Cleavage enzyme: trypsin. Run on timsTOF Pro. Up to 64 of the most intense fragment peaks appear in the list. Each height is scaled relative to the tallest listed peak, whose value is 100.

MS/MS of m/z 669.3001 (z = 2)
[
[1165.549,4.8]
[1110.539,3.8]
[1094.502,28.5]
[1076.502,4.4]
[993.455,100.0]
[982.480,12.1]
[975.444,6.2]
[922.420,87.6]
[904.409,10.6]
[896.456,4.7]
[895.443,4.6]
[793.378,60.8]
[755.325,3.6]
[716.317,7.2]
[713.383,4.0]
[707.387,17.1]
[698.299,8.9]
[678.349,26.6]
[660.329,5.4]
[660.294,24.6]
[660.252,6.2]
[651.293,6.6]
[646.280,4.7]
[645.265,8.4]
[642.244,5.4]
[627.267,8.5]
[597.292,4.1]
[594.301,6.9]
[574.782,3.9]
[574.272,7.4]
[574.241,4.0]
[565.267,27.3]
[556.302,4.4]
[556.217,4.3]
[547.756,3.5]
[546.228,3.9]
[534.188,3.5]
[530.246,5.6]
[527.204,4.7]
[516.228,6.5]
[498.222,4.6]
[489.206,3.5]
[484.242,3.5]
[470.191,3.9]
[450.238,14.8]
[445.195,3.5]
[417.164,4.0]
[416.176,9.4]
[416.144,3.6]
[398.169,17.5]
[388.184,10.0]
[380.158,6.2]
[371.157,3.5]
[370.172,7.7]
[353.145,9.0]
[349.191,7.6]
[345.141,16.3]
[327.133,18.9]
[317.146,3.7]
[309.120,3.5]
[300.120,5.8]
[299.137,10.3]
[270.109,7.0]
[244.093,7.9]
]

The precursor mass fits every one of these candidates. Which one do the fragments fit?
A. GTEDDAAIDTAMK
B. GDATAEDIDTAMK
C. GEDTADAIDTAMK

The answer is GDATAEDIDTAMK, option B. Matched b and y ions per candidate: 5 for A, 14 for B and 5 for C.

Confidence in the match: 99%
Identified fragments:
244.093,b3+
317.146,a4+
327.133,b4-H2O+
345.141,b4+
349.191,y3+
388.184,y7-H2O++
398.169,b5-H2O+
416.176,b5+
417.164,int. TAED
445.195,int. DIDT
450.238,y4+
547.756,y10++
565.267,y5+
574.272,y11-H2O++
642.244,b7-H2O+
660.252,b7+
660.294,precursor-H2O++
678.349,y6+
755.325,b8-H2O+
793.378,y7+
904.409,y8-H2O+
922.420,y8+
975.444,y9-H2O+
993.455,y9+
1076.502,y10-H2O+
1094.502,y10+
1165.549,y11+